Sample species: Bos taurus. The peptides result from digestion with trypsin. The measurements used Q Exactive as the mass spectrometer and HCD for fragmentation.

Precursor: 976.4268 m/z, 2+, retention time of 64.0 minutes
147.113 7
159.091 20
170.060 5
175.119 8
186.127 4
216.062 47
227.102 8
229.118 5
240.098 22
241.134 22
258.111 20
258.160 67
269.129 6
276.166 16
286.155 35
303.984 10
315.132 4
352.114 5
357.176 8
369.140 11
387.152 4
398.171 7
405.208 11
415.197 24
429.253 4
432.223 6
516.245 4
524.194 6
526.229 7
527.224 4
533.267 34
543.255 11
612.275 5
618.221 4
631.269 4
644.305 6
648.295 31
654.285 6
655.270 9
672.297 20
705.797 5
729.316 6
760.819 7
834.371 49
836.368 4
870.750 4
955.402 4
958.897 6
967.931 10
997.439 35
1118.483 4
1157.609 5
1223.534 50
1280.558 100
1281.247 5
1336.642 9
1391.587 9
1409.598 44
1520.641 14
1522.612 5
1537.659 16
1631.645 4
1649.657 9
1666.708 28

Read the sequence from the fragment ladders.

Precursor neutral mass is 1950.839 Da (m/z 976.4268, charge state 2+).

y ladder, read from the C-terminal end, beginning with water plus a proton (19.018):
y1 175.119: +156.101 = R
y2 276.166: +101.047 = T
y3 405.208: +129.042 = E
y4 533.267: +128.059 = Q
y5 648.295: +115.028 = D
y6 834.371: +186.076 = W
y7 997.439: +163.068 = Y
y9 1223.534: +226.095 = a gap that may be E + P (this step gives no order)
y10 1280.558: +57.024 = G
y11 1409.598: +129.040 = E
y12 1537.659: +128.061 = Q
y13 1666.708: +129.049 = E
The whole peptide (MH+) lies 285.14 above the last y ion, matching a gap that may be E + R, or V + W (this step gives no order)

Reading from the N-terminal end, the b series starts at a proton (1.007):
b2 286.155: +285.148 = a gap that may be E + R, or V + W (this step gives no order)
b3 415.197: +129.042 = E
b4 543.255: +128.058 = Q
b5 672.297: +129.042 = E
b6 729.316: +57.019 = G
b8 955.402: +226.086 = a gap that may be E + P (this step gives no order)
b9 1118.483: +163.081 = Y

From these steps alone: <gap 285.148>EQEG<gap 226.086>YWDQETR.

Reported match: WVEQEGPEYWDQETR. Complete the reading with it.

285.148 = WV (calculated 285.148)
226.086 = PE (calculated 226.095)
The peptide's calculated mass is 1950.838 Da.

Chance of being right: 99%
Fragment assignments: 175.119 y1+, 276.166 y2+, 405.208 y3+, 533.267 y4+, 648.295 y5+, 834.371 y6+, 997.439 y7+, 1223.534 y9+, 612.275 y9++, 1280.558 y10+, 1409.598 y11+, 1537.659 y12+, 1666.708 y13+, 286.155 b2+, 415.197 b3+, 543.255 b4+, 672.297 b5+, 729.316 b6+, 955.402 b8+, 1118.483 b9+, 516.245 y4-NH3+, 631.269 y5-NH3+, 1391.587 y11-H2O+, 1520.641 y12-NH3+, 760.819 y12-NH3++, 1649.657 y13-NH3+, 526.229 b4-NH3+, 654.285 b5-H2O+, 655.270 b5-NH3+, 258.160 a2+, 644.305 a5+, 227.102 PE internal, 229.118 VE internal, 315.132 QEG internal, 357.176 VEQ internal, 369.140 EQE-H2O internal, 387.152 EQE internal, 159.091 immonium W